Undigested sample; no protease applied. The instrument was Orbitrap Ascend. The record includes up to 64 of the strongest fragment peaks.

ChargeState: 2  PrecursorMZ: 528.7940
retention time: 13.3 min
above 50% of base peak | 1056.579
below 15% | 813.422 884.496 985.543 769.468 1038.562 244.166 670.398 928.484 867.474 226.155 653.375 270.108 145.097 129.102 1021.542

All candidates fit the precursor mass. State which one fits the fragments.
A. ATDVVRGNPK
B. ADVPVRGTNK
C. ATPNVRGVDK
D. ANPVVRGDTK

Choose A, ATDVVRGNPK.

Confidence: very high, 99%
What each peak is: 129.102 -> y(1)-H2O | 145.097 -> a(2) | 226.155 -> y(2)-H2O | 244.166 -> y(2) | 270.108 -> b(3)-H2O | 653.375 -> y(6)-NH3 | 670.398 -> y(6) | 769.468 -> y(7) | 813.422 -> b(8) | 867.474 -> y(8)-NH3 | 884.496 -> y(8) | 985.543 -> y(9) | 1056.579 -> prec